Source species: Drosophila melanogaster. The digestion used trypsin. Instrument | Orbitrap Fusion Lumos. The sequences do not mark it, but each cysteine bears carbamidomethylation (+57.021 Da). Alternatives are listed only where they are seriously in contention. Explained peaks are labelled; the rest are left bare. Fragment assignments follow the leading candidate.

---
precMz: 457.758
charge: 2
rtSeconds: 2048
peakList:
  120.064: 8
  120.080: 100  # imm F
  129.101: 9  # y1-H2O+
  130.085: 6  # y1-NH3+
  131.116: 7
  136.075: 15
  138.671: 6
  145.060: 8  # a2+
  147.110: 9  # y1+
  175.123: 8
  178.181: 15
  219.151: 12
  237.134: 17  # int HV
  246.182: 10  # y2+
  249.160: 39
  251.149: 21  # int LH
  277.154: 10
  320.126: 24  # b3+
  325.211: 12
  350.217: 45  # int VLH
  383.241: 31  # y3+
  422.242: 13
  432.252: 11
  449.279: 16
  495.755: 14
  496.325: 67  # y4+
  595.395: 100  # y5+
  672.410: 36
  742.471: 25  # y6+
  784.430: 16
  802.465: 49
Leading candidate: DGFVLHVK
Chance of being right: 99%
Could also be: none
Mods: none | Theoretical neutral mass: 913.5022 Da | Matched intensity: 62% | Bond coverage: 6 of 7 | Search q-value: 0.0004 | Protein match: Longitudinals lacking protein, isoforms F/I/K/T (lola, Q867Z4) | Residues: 490-497 | Organism: Drosophila melanogaster | Measured neutral mass: 913.501 Da | Order not fixed by the main ion series: D1-G2